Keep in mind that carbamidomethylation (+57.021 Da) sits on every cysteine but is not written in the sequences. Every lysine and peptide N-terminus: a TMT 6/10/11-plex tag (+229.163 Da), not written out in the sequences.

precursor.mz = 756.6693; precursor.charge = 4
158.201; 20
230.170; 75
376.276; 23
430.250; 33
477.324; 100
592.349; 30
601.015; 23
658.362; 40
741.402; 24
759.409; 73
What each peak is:
230.170 cleaved tag
376.276 y1
430.250 b2
477.324 y2
592.349 y3
658.362 b4
741.402 b5-H2O
759.409 b5
Interpretation: EAVETLTSDPLYYRPVAIALDTK [strong, 90%]
Modifications: only the fixed ones
Molecular formula: C132[13C]8H225N29[15N]2O42
Precursor mass error: -5.0 ppm
Share of listed intensity explained: 90%
From protein: Pyruvate kinase (pklr, Q7SXK3)
Location: 99-121
Observed mass: 3022.648 Da
Residues whose order the peaks leave open: E1-A2, V3-E4, L6-L20

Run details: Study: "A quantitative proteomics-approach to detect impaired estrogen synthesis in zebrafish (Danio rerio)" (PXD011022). Source species: Danio rerio. Sample conditions: material: liver; time: 21 days exposure. Digestion protease: trypsin. Data were collected on Q Exactive.